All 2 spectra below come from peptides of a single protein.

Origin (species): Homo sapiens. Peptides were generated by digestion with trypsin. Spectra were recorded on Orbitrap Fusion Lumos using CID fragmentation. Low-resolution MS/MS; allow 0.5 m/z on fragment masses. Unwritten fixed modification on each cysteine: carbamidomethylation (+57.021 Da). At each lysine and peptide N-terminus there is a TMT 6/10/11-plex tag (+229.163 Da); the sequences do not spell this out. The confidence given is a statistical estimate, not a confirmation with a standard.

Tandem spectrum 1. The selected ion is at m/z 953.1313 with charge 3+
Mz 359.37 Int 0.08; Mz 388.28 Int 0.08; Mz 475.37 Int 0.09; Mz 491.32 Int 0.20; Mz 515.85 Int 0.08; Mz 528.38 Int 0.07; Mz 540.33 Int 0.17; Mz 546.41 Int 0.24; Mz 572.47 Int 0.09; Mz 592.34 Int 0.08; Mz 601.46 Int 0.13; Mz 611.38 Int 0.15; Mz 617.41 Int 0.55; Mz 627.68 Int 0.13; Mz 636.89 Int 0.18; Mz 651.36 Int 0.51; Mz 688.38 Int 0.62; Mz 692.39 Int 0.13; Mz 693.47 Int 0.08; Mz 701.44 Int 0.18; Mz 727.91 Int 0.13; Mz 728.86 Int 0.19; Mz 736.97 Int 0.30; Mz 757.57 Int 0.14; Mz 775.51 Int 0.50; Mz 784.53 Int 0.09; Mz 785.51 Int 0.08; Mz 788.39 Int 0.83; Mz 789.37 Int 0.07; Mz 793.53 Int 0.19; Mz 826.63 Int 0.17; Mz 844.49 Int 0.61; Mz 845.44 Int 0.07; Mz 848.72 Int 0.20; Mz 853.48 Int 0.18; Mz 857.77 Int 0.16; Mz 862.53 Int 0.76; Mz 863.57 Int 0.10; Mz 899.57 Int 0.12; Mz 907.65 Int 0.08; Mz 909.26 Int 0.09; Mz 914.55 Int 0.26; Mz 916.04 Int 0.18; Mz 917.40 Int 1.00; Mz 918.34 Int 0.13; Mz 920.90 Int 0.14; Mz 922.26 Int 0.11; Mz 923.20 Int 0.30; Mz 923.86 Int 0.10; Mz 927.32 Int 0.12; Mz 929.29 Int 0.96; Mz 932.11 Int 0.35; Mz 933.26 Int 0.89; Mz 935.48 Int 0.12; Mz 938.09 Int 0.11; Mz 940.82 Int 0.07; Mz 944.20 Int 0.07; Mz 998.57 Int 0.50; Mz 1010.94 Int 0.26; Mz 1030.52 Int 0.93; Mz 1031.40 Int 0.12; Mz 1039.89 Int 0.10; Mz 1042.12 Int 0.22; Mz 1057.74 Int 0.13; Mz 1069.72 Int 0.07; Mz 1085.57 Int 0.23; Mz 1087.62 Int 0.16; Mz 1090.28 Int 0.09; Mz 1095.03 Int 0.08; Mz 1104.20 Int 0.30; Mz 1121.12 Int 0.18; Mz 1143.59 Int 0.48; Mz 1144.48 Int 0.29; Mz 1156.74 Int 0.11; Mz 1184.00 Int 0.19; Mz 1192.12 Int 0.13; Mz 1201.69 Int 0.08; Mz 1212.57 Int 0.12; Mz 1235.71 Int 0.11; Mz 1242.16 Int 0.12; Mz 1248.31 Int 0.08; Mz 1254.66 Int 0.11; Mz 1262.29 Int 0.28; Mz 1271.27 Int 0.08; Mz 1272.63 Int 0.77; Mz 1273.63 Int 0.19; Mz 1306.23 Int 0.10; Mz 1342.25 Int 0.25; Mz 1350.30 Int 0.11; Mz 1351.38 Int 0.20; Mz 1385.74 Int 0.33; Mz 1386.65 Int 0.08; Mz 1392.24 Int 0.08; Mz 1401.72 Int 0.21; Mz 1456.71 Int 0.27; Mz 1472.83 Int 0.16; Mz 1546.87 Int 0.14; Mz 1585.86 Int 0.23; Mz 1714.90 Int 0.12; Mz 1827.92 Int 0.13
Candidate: SASAAASSPAGGGAEALELLEHCGVCR (0.99)
Matched peaks: 388.28 b2+ | 475.37 b3+ | 491.32 y4+ | 528.38 b4-H2O+ | 546.41 b4+ | 592.34 b13-H2O++ | 601.46 b13++ | 617.41 b5+ | 636.89 b14++ or y10++ | 651.36 y5+ | 688.38 b6+ | 692.39 b15-H2O++ | 701.44 b15++ | 727.91 b16-H2O++ | 728.86 y12++ | 736.97 b16++ | 775.51 b7+ | 784.53 b17-H2O++ or y13-H2O++ | 788.39 y6+ | 789.37 y6+ iso1 | 793.53 y13++ or b17++ | 844.49 b8-H2O+ | 845.44 b8-H2O+ iso1 | 857.77 y15++ or b18++ | 862.53 b8+ | 863.57 b8+ iso1 | 914.55 y17++ or b19++ | 917.40 y7+ | 918.34 y7+ iso1 | 998.57 y19++ | 1030.52 y8+ | 1031.40 y8+ iso1 | 1042.12 y20++ | 1069.72 b11-H2O+ | 1085.57 y21++ | 1087.62 b11+ | 1104.20 b22++ | 1121.12 y22++ | 1143.59 y9+ | 1144.48 y9+ iso1 | 1156.74 y23++ | 1192.12 y24++ | 1201.69 b13+ | 1212.57 b24++ | 1235.71 y25++ | 1254.66 y10-H2O+ or b14-H2O+ | 1262.29 b25++ or y26-H2O++ | 1271.27 y26++ | 1272.63 y10+ | 1273.63 y10+ iso1 | 1342.25 b26++ | 1385.74 y11+ | 1386.65 y11+ iso1 | 1401.72 b15+ | 1456.71 y12+ | 1472.83 b16+ | 1585.86 b17+ or y13+ | 1714.90 b18+ | 1827.92 y17+ or b19+

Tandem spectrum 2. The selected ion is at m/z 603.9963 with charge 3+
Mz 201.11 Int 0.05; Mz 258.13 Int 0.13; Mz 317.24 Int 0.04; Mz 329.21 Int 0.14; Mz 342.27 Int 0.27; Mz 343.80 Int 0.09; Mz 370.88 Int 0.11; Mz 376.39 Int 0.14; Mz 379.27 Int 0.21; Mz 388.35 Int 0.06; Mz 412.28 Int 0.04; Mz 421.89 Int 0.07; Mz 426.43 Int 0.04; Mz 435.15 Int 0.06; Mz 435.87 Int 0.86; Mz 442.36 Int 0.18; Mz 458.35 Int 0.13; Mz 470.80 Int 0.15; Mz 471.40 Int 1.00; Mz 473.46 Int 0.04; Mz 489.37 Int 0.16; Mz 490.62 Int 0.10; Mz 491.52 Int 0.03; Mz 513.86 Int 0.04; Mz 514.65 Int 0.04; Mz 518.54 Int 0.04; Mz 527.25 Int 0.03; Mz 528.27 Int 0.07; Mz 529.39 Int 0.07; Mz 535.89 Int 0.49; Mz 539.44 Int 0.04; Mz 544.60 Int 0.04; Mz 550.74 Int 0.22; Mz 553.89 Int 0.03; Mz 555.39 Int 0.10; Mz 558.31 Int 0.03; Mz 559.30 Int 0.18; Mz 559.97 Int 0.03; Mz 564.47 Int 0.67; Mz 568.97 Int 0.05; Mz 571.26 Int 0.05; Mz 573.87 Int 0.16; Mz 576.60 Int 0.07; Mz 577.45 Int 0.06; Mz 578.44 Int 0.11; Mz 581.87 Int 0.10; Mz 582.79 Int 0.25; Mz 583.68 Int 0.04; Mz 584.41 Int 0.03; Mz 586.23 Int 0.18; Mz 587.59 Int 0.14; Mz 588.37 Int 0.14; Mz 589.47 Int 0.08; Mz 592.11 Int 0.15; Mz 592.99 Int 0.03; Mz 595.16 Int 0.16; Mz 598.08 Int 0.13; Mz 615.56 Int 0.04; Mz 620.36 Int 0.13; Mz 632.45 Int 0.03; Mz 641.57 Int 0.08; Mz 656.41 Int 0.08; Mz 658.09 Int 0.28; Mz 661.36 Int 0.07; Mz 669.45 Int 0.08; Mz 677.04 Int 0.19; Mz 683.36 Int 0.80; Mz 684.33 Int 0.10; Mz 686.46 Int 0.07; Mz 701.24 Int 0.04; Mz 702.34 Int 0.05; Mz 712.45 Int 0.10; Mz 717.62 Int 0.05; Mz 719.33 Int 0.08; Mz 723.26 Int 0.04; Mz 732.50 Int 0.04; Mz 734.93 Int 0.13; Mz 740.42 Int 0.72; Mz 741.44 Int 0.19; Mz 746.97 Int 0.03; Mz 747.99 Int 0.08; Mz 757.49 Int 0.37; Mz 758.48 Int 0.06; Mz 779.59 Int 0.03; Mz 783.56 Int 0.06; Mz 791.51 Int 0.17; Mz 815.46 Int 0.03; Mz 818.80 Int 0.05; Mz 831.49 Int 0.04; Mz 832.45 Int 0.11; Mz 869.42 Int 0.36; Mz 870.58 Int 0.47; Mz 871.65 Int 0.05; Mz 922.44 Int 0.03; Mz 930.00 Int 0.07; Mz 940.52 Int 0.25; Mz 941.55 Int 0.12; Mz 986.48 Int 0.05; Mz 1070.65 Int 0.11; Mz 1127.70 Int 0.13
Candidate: PVLM[Oxidation]ALAEGPGAEGPR (0.99)
Matched peaks: 329.21 y3+ | 342.27 y7++ | 370.88 y8++ | 458.35 y4+ | 470.80 y10++ | 535.89 b8++ | 539.44 b3+ | 555.39 b9-H2O++ | 564.47 b9++ | 586.23 y6+ | 598.08 parent-H2O+++ | 641.57 b11++ | 677.04 b12++ | 683.36 y7+ | 684.33 y7+ iso1 | 686.46 b4+ | 740.42 y8+ | 757.49 b5+ | 758.48 b5+ iso1 | 869.42 y9+ | 870.58 b6+ | 871.65 b6+ iso1 | 922.44 y10-H2O+ | 940.52 y10+ | 1070.65 b8+ | 1127.70 b9+

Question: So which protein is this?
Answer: Transcription intermediary factor 1-beta (TRIM28, Q13263).

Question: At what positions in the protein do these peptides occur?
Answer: SASAAASSPAGGGAEALELLEHCGVCR (43-69), PVLMALAEGPGAEGPR (576-591).

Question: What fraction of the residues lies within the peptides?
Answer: 5% of the protein: 43 of 835 residues.